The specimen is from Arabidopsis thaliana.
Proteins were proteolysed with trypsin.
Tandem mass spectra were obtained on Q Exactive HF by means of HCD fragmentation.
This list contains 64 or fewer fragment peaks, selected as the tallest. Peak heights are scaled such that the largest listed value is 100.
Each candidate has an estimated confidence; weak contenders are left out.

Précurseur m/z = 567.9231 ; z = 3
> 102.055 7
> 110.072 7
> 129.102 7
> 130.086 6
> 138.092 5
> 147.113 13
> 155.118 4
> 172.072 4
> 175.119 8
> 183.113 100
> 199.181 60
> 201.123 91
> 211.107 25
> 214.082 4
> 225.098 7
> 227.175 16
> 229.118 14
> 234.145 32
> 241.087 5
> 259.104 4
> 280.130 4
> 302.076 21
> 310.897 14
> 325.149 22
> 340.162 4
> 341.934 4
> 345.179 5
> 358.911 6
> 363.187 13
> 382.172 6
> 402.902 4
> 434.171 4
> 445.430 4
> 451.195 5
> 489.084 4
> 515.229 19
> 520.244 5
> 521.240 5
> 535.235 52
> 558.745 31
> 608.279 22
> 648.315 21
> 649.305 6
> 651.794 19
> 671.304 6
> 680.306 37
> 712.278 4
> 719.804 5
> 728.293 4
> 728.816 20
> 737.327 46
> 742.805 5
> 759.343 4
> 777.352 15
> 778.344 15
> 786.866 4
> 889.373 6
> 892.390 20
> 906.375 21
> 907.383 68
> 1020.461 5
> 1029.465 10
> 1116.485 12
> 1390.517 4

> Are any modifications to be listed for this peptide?
No modification to report.

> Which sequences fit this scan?
EVNGSVSHDEIGDESK
Posterior probability: 99%

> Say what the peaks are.
ion	m/z
a1	102.055
immonium H	110.072
y1-18	129.102
y1-17	130.086
y1	147.113
internal-NG	172.072
a2	201.123
b2-18	211.107
internal-SH	225.098
b2	229.118
y2	234.145
internal-NGS	259.104
b3-18	325.149
y3-18	345.179
y3	363.187
b4-18	382.172
y9(2+)	515.229
y5	535.235
y10(2+)	558.745
y11(2+)	608.279
y6	648.315
y12(2+)	651.794
y13-18(2+)	671.304
y13(2+)	680.306
y14-17(2+)	728.816
y14(2+)	737.327
y15(2+)	786.866
y8	892.390
b9-18	907.383
y10	1116.485

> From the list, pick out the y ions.
y1, y2, y3, y5, y6, y8, y9, y10, y11, y12, y13, y14 and y15.